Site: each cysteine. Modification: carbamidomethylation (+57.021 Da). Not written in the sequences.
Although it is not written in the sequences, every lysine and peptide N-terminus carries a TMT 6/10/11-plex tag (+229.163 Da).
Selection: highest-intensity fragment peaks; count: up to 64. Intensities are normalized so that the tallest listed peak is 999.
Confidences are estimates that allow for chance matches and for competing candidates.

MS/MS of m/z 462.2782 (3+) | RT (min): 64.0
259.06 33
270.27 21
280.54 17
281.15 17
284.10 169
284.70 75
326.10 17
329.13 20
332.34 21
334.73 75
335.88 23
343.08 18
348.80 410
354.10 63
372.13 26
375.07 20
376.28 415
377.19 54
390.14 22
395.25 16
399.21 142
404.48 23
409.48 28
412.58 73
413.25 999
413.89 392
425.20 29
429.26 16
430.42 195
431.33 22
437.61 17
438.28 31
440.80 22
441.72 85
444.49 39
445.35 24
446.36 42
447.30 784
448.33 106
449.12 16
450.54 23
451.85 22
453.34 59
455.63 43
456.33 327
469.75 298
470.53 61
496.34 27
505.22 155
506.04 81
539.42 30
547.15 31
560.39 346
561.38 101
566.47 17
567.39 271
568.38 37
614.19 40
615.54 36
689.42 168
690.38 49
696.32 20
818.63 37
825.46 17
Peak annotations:
376.28 → y1 +K
447.30 → y2 +A
560.39 → y3 +L
689.42 → y4 +E
818.63 → y5 +E
567.39 → b3 +TVH
284.10 → b3 2+
696.32 → b4 +E
348.80 → b4 2+
825.46 → b5 +E
413.25 → b5 2+
505.22 → b7 2+ +LA
539.42 → a3
456.33 → p-H2O 3+
377.19 → y1 13C
448.33 → y2 13C
561.38 → y3 13C
568.38 → b3 13C
690.38 → y4 13C
Leading candidate: TVHEELAK 99%
Modifications: only the fixed ones | Chemical formula: C56[13C]8H107N13[15N]2O18 | Calculated monoisotopic mass: 1383.8128 Da | Mass error: +0.0 ppm | Matched intensity: 65% | Bond coverage: 5 of 7 | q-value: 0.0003 | Source protein: Dedicator of cytokinesis protein 10 (DOCK10, Q96BY6) | Neutral mass: 1383.813 Da | Order not shown by the fragments: T1-H3

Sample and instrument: The sample analysed here came from Homo sapiens. Protein cleavage by trypsin. MS2 spectra: CID, acquired on Orbitrap Fusion. Fragment m/z values are accurate only to about 0.5.